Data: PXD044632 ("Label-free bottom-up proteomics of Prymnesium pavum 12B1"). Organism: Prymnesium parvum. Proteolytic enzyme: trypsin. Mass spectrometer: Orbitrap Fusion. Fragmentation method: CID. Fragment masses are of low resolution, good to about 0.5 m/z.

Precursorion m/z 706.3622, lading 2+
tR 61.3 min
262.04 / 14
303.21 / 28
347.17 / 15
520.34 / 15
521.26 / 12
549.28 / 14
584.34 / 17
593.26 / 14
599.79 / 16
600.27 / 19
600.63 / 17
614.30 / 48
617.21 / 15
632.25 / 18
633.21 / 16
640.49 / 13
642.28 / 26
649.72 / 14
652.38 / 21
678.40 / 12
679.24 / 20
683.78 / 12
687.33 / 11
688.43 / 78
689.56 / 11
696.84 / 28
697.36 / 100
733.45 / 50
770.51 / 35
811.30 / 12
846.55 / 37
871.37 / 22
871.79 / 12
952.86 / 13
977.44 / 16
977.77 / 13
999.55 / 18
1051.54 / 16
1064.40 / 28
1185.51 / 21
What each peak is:
- y2, 303.21
- y10++, 614.30
- y5, 632.25
- y11++, 649.72
- b6, 679.24
- p-H2O++, 697.36
- y6, 733.45
- y7, 846.55
- y8, 977.44
- y9, 1064.40
Likeliest peptide: IAYSMITEAEKR, probability 0.99
Modifications: none | Elemental formula: C61H102N16O20S | Precursor error: -5.6 ppm | Intensity explained: 39% | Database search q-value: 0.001 | Protein: Cysteine synthase (AB1Y20_004784, A0AB34IZ40) | Protein positions: 91-102 | Species: Prymnesium parvum